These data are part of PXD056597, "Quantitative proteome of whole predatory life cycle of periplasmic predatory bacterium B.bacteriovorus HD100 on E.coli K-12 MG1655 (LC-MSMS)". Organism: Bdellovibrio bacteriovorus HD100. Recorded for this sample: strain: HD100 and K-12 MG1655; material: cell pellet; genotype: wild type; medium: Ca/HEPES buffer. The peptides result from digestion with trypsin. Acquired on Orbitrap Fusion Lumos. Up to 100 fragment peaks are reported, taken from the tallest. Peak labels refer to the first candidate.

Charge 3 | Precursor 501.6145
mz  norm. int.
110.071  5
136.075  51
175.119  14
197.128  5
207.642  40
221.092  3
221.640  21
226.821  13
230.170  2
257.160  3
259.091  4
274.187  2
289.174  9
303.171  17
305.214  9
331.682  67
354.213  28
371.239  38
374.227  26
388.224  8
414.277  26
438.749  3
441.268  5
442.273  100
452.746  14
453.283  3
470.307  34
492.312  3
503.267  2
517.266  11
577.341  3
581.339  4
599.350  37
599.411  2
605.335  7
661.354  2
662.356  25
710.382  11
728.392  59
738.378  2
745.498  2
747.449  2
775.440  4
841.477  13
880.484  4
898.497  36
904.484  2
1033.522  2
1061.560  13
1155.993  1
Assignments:
175.119 y1+ +R
274.187 y2+ +V
371.239 y3+ +P
470.307 y4+ +V
599.350 y5+ +E
728.392 y6+ +E
841.477 y7+ +I
898.497 y8+ +G
1061.560 y9+ +Y
442.273 b1+ +(+304.21)-H
221.640 b1++
605.335 b2+ +Y
303.171 b2++
662.356 b3+ +G
331.682 b3++
775.440 b4+ +I
388.224 b4++
904.484 b5+ +E
452.746 b5++
1033.522 b6+ +E
517.266 b6++
257.160 y2-NH3+
354.213 y3-NH3+
453.283 y4-NH3+
581.339 y5-H2O+
710.382 y6-H2O+
880.484 y8-H2O+
414.277 a1+
577.341 a2+
747.449 a4+
197.128 internal VP
221.092 internal YG
259.091 internal EE
110.071 H immonium
136.075 Y immonium
305.214 tag ion
Peptide call: (+304.21)-HYGIEEVPVR (prob. 99%)
Mods: a TMTpro tag on the N-terminus
Chemical formula: C62[13C]7H108N16[15N]2O19
Calculated mass: 1501.8214 Da
Precursor mass error: +0.2 ppm
Cleavages seen: 9 of 9
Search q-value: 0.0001
Protein's organism: Bdellovibrio bacteriovorus
Residues whose order the peaks leave open: none